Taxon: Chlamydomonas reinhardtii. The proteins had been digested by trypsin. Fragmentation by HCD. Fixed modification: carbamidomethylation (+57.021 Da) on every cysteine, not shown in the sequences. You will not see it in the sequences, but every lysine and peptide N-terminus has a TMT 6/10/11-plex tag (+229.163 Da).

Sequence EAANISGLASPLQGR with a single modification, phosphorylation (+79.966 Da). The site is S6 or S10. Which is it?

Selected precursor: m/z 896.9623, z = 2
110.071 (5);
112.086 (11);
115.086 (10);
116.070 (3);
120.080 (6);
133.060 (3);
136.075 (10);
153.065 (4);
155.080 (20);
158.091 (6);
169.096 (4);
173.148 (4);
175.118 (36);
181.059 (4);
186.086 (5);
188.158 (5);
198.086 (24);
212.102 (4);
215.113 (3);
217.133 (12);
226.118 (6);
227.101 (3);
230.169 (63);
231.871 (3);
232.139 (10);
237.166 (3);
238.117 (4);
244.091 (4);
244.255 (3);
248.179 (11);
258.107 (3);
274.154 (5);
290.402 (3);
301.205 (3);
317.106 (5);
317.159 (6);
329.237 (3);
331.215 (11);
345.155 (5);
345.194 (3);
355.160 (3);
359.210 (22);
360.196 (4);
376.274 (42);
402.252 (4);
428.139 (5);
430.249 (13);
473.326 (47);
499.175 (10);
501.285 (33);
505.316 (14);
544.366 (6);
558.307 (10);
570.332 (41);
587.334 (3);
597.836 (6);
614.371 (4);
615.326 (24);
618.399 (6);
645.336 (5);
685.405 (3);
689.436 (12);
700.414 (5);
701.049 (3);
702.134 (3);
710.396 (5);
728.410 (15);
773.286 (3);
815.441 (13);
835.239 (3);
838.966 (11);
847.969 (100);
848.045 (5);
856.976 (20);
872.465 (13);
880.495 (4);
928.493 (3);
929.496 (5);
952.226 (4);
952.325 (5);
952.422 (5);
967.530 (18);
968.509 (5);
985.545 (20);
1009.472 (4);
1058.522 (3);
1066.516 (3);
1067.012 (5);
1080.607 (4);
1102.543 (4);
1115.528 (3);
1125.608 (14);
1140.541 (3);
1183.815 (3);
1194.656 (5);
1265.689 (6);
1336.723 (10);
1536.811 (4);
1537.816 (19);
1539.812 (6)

Site assignment: S10 (EAANISGLAS(ph)PLQGR). The evidence from b6 at 815.441, b7 at 872.465 and b8 at 985.545 fits S10 and not S6.

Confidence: 0.99
Annotated peaks:
  112.086 imm. R-NH3
  158.091 y1-NH3
  175.118 y1
  186.086 internal-AN
  215.113 y2-NH3
  230.169 intact tag
  232.139 y2
  331.215 a1
  359.210 b1
  360.196 y3
  402.252 a2
  430.249 b2
  501.285 b3
  570.332 y5
  587.334 a4
  615.326 b4
  700.414 a5
  710.396 b5-H2O
  728.410 b5
  815.441 b6
  847.969 precursor-H3PO4^2
  872.465 b7
  880.495 y9-H3PO4
  967.530 b8-H2O
  985.545 b8
  1080.607 y11-H3PO4
  1125.608 b10-H3PO4
  1194.656 y12-H3PO4
  1265.689 y13-H3PO4
  1336.723 y14-H3PO4